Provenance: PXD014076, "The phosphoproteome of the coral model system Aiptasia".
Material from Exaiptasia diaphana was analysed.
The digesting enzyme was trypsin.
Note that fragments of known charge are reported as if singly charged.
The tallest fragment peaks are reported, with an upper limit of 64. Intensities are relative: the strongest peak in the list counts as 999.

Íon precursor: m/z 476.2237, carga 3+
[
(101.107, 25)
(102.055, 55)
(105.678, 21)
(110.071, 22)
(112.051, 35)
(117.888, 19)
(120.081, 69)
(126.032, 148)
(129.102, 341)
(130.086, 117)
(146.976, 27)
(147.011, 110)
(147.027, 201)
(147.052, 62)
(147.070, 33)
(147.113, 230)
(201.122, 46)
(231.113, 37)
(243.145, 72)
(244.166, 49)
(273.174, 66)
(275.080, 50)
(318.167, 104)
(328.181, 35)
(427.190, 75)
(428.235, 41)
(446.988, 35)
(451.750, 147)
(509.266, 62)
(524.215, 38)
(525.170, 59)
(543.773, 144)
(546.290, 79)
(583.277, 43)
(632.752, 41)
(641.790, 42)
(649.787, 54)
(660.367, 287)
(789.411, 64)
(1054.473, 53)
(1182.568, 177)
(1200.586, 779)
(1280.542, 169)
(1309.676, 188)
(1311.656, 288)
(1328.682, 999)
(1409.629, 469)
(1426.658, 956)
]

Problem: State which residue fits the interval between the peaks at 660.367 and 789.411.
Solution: Observed difference: 129.044. Matching residue: glutamate (E). Residue mass: 129.043.

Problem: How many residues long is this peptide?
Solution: 11 residues.

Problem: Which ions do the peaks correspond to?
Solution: 147.113 = y(1), 273.174 = y(4)++, 660.367 = y(5), 789.411 = y(6), 451.750 = y(7)++, 509.266 = y(8)++, 649.787 = y(10)++, 243.145 = b(2), 525.170 = b(4), 1280.542 = b(10), 129.102 = y(1)-H2O, 130.086 = y(1)-NH3, 543.773 = y(9)-H3PO4++, 1200.586 = y(10)-H3PO4, 427.190 = b(4)-H3PO4, 1182.568 = b(10)-H3PO4, 101.107 = a(1), 1426.658 = prec, 102.055 = imm E

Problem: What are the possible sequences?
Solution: KNS(ph)DLEDRLEK 0.99

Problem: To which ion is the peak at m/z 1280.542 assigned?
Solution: Peak at m/z 1280.542, assigned b(10): the first 10 residues (KNSDLEDRLE), charge 1+.

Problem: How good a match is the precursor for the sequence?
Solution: -0.6 ppm, based on a calculated m/z of 476.2240.

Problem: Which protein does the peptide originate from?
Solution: Uncharacterized protein (A0A913WWE5), residues 316 to 326.

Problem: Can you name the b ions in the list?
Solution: b2, b4 and b10.